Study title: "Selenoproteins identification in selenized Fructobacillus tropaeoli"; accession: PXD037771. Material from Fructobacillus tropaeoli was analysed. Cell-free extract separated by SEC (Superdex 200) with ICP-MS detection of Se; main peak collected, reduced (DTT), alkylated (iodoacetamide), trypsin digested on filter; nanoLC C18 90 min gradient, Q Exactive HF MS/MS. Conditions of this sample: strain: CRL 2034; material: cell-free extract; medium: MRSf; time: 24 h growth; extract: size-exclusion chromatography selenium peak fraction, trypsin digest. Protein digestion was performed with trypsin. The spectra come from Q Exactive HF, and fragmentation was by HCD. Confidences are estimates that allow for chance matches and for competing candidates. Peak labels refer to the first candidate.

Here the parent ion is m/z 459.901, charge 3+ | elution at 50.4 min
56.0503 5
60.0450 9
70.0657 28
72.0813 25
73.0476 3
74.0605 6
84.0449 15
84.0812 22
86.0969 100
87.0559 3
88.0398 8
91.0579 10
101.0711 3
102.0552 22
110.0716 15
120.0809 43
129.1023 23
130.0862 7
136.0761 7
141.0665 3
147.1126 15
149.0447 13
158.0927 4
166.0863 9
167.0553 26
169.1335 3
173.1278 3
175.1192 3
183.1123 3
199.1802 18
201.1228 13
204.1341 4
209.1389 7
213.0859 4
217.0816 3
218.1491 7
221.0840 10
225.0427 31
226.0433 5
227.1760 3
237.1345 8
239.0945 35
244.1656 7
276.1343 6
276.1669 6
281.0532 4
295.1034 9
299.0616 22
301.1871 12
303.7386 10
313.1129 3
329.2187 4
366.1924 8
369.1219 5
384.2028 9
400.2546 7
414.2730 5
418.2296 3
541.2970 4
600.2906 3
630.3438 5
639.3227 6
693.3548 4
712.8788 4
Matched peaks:
147.1126 → y1
74.0605 → y1(2+)
244.1656 → y2
301.1871 → y3
400.2546 → y4
630.3438 → y6
237.1345 → b2
384.2028 → b3
129.1023 → y1-18
130.0862 → y1-17
366.1924 → b3-18
600.2906 → b5-18
209.1389 → a2
60.0450 → imm S
70.0657 → imm P
72.0813 → imm V
84.0449 → imm E-18
84.0812 → imm K-17
102.0552 → imm E
110.0716 → imm H
120.0809 → imm F
Peptide call: HVFFSETEVGPK picked at isotope +1 (90%)
Monoisotopic mass: 1375.6772 Da
Intensity explained: 41%
Backbone bonds with an ion: 7 of 11
Precursor neutral mass: 1376.681 Da (M+1 peak)